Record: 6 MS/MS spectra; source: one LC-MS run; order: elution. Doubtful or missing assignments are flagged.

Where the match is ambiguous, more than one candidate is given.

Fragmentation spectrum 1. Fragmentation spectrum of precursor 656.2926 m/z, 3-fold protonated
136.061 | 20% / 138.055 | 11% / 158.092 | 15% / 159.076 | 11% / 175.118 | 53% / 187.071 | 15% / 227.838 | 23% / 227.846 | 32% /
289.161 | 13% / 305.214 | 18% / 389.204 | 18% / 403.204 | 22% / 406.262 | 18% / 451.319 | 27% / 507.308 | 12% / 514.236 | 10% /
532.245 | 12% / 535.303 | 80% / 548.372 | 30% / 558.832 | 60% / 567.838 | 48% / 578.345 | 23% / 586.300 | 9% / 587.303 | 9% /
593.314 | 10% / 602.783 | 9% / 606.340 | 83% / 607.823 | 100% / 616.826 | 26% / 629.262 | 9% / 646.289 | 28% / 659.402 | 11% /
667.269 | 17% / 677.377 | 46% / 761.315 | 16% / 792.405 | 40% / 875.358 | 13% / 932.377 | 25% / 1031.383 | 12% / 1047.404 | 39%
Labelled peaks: y1-17 = 158.092 | int. AD-28 = 159.076 | y1 = 175.118 | int. AD = 187.071 | y2 = 289.161 | tag ion = 305.214 | y3 = 403.204 | b1 = 406.262 | a2 = 507.308 | y4-18 = 514.236 | y4 = 532.245 | b2 = 535.303 | a3 = 578.345 | b3 = 606.340 | y5-17 = 629.262 | y5 = 646.289 | b4 = 677.377 | y6 = 761.315 | b5 = 792.405 | y7 = 875.358 | y8 = 932.377 | y9 = 1047.404
First choice: [TMTpro]-TEAADQN[Deamidated]GNDNENNR
Confidence: good, 90%
Formula: C69[13C]7H120N24[15N]2O35; Precursor neutral mass: 1965.856 Da

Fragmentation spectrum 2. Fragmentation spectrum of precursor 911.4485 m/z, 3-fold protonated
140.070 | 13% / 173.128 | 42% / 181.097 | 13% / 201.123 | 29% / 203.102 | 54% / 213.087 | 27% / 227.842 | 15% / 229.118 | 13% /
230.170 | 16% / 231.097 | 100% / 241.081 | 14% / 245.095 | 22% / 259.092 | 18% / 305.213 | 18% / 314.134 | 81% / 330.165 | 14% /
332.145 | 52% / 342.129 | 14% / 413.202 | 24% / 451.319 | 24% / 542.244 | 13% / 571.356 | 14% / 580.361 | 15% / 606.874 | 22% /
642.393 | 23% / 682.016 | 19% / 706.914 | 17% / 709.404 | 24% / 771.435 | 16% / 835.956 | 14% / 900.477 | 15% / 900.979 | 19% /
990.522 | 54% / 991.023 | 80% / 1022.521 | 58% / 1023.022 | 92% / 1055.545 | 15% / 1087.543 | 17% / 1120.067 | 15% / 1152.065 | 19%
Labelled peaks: int. TV-28 = 173.128 | int. TV = 201.123 | a2 = 203.102 | b2-18 = 213.087 | int. VE = 229.118 | b2 = 231.097 | int. EE-18 = 241.081 | int. PM[Oxidation] = 245.095 | int. EE = 259.092 | tag ion = 305.213 | b3-18 = 314.134 | int. ETV = 330.165 | b3 = 332.145 | b4-18 = 413.202 | y1 = 451.319 | b5-18 = 542.244 | y4^2 = 571.356 | y2 = 580.361 | y5^2 = 606.874 | y6^2 = 642.393 | y7^2 = 706.914 | y3 = 709.404 | y8^2 = 771.435 | y9^2 = 835.956 | y10^2 = 900.477 | y10^2 iso1 = 900.979 | y12-64^2 = 990.522 | y12-64^2 iso1 = 991.023 | y12^2 = 1022.521 | y12^2 iso1 = 1023.022
First choice: TETVEEPM[Oxidation]EEEEAAK[TMTpro]EEK[TMTpro]
Confidence: firm, 99%
Formula: C102[13C]14H188N22[15N]4O46S; Precursor neutral mass: 2731.324 Da

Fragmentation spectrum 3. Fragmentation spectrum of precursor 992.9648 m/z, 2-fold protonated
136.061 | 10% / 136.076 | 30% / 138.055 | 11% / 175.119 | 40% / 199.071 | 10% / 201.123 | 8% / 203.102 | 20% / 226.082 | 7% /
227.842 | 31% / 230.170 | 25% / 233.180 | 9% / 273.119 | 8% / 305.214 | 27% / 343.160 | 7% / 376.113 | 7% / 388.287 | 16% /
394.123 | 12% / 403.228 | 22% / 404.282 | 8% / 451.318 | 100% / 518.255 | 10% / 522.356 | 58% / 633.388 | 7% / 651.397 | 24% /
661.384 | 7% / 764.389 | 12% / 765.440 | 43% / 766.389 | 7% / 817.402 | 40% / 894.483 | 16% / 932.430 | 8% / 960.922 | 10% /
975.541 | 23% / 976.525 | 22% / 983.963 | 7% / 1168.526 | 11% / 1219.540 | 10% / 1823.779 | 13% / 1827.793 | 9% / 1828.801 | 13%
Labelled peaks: y1 = 175.119 | y2-17 = 273.119 | tag ion = 305.214 | y3 = 403.228 | y4 = 518.255 | b5 = 766.389 | y7 = 817.402 | y8 = 932.430 | p-18^2 = 983.963 | b9 = 1168.526 | y11 = 1219.540
First choice: [TMTpro]-SSTGEASEN[Deamidated]GLEDIDR
Confidence: good, 90%
Formula: C73[13C]7H130N20[15N]2O36; Precursor neutral mass: 1983.915 Da

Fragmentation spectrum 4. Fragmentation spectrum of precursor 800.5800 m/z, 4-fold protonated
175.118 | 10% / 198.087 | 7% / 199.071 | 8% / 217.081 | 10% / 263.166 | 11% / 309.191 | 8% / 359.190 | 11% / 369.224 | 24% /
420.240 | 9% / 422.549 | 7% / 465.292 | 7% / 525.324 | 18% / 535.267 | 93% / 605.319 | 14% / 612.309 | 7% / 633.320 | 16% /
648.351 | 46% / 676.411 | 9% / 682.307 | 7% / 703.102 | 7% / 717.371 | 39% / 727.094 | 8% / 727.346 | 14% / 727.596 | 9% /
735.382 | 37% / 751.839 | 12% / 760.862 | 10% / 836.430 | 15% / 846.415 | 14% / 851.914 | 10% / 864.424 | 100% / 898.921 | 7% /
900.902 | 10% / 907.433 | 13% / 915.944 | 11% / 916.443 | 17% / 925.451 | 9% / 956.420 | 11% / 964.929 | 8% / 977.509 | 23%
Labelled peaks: y1 = 175.118 | int. SE-18 = 199.071 | int. SE = 217.081 | y4^2 = 263.166 | y3 = 369.224 | b1 = 420.240 | y4 = 525.324 | b2 = 535.267 | b3 = 648.351 | y11-98^2 = 682.307 | b4-18 = 717.371 | b4 = 735.382 | a5 = 836.430 | b5-18 = 846.415 | b5 = 864.424 | b6 = 977.509
First choice: [TMTpro]-DDISEIQS[Phospho]LAS[Phospho]DHS[Phospho]GRS[Phospho]HDRPPR
Confidence: fair, 80%
Precursor neutral mass: 3198.291 Da

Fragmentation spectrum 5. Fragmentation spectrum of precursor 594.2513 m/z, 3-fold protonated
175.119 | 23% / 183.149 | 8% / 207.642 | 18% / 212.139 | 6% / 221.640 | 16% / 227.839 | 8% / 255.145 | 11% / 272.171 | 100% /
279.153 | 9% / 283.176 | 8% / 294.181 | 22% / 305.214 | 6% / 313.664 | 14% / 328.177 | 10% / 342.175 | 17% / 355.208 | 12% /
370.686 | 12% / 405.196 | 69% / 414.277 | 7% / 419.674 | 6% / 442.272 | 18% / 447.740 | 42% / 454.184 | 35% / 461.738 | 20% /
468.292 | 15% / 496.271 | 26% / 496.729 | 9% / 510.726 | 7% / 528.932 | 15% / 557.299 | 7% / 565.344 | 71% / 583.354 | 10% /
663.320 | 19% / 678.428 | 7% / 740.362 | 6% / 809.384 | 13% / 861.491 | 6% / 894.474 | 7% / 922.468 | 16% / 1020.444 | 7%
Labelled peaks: y1 = 175.119 | b1^2 = 221.640 | y2-17 = 255.145 | y2 = 272.171 | b2^2 = 279.153 | y5-98^2 = 283.176 | tag ion = 305.214 | b3-98^2 = 313.664 | b4-98^2 = 342.175 | y3-98 = 355.208 | b5-98^2 = 370.686 | a1 = 414.277 | b5^2 = 419.674 | b1 = 442.272 | b6-98^2 = 454.184 | y4-98 = 468.292 | b7-98^2 = 510.726 | b2 = 557.299 | y5-98 = 565.344 | y5 = 663.320 | y6-98 = 678.428 | b5-98 = 740.362 | b7-98 = 1020.444
First choice: [TMTpro]-HDS[Phospho]GGS[Phospho]LPLT[Phospho]PR
Confidence: firm, 99%
Formula: C60[13C]7H113N18[15N]2O30P3; Precursor neutral mass: 1779.732 Da

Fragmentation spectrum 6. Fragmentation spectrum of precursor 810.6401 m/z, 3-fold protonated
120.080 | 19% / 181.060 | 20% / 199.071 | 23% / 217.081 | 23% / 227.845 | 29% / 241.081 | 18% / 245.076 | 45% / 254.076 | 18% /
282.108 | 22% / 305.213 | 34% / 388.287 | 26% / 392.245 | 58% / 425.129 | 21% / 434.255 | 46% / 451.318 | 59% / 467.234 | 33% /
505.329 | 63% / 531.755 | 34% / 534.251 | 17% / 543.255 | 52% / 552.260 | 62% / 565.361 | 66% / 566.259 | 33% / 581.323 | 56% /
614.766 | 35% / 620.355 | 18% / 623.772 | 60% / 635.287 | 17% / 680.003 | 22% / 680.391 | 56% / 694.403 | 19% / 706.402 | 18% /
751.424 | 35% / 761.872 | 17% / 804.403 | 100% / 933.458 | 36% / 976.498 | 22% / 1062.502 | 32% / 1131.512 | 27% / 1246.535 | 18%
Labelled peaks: imm. F = 120.080 | tag ion = 305.213 | b1 = 434.255 | y1 = 451.318 | y2 = 565.361 | b2 = 581.323 | b3 = 680.391 | y3 = 694.403 | y4 = 751.424
First choice: [TMTpro]-EFVS[Phospho]S[Phospho]DES[Phospho]S[Phospho]SGENK[TMTpro]
Confidence: speculative, 35%
Not ruled out: [TMTpro]-EFVS[Phospho]S[Phospho]DES[Phospho]SS[Phospho]GENK[TMTpro] (speculative, 20%); [TMTpro]-EFVS[Phospho]S[Phospho]DESS[Phospho]S[Phospho]GENK[TMTpro] (speculative, 15%); [TMTpro]-EFVSS[Phospho]DES[Phospho]S[Phospho]S[Phospho]GENK[TMTpro] (speculative, 15%)
Same sequence; the site is what is uncertain.
Precursor neutral mass: 2428.898 Da

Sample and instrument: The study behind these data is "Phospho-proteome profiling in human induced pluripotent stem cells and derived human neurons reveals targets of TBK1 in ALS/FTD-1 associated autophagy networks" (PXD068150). This sample is of Homo sapiens origin. Protein cleavage by trypsin. The spectra were recorded with HCD fragmentation.